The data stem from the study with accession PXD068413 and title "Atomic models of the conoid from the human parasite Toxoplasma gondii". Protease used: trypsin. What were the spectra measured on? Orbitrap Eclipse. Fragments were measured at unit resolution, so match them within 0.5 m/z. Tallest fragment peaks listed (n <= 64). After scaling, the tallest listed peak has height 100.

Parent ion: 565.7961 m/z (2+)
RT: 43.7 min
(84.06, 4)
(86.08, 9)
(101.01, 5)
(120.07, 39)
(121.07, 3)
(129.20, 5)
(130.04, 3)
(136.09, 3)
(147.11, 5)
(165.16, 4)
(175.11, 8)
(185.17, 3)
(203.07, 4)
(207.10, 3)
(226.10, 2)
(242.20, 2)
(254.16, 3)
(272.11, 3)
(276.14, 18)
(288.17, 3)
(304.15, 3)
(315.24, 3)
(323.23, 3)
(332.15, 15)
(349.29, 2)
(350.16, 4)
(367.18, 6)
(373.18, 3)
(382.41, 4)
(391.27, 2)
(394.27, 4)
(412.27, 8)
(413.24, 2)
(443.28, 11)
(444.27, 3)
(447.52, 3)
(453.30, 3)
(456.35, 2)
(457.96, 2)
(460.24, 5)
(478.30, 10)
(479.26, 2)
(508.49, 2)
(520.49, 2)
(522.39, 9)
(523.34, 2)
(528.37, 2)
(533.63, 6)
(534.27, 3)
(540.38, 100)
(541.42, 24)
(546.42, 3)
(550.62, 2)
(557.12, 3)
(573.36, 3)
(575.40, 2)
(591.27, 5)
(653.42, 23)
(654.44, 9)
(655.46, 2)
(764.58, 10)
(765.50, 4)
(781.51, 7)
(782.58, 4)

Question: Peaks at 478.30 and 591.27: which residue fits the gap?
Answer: The distance between the peaks is 112.97, which fits the residue mass of leucine or isoleucine (L/I), 113.08.

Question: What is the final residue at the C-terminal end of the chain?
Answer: Lysine, written K.

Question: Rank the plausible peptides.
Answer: DSFQLPPGAAK
Reliability: very high

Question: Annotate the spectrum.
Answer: 540.38 -> y6 | 120.07 -> imm. F | 541.42 -> y6 isotope | 653.42 -> y7 | 332.15 -> b3-H2O | 443.28 -> y5 | 478.30 -> b4 | 86.08 -> imm. L/I | 654.44 -> y7 isotope | 175.11 -> a2 | 781.51 -> y8 | 591.27 -> b5 | 147.11 -> y1 | 460.24 -> b4-H2O | 350.16 -> b3 | 203.07 -> b2 | 782.58 -> y8 isotope | 185.17 -> b2-H2O | 573.36 -> b5-H2O | 444.27 -> y5 isotope | 479.26 -> b4 isotope

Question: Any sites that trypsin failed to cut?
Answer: No, none.

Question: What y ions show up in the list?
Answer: y1, y5, y6, y7 and y8.

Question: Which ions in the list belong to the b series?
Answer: b2, b3, b4 and b5.

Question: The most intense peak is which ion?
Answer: The peak at m/z 540.38 belongs to y6, i.e. the last 6 residues (PPGAAK), charge 1+.